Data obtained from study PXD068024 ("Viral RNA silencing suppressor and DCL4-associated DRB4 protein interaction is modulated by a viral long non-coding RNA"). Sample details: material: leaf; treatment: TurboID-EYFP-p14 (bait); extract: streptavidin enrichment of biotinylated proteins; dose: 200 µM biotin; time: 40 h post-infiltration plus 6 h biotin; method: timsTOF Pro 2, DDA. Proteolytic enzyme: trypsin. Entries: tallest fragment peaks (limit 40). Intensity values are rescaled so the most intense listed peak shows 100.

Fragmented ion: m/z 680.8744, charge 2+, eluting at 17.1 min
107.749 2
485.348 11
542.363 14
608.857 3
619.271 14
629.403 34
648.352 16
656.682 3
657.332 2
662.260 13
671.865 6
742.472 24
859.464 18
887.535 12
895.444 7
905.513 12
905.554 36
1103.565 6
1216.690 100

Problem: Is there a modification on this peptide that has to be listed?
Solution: No reportable modification.

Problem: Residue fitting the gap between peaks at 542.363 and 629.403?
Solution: Here the gap is 87.040, a match for serine (S) with its residue mass of 87.032.

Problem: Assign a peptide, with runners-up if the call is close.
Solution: {"GSPDVYLSGPIKK": "99%"}

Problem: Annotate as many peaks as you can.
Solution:
485.348 → y4
542.363 → y5
629.403 → y6
742.472 → y7
905.554 → y8
1216.690 → y11
608.857 → y11(2+)
619.271 → b6
887.535 → y8-H2O
671.865 → prec-H2O(2+)

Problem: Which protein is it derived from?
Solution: Zeta-carotene desaturase (LOC104239912, A0A1U7XTJ9, Nicotiana sylvestris), residues 295 to 307 (other genes whose proteins hold it: 2).

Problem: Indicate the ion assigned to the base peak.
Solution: The peak at m/z 1216.690 comes from y11, that is, the last 11 residues (PDVYLSGPIKK), charge 1+.

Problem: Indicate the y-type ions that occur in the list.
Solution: y4, y5, y6, y7, y8 and y11.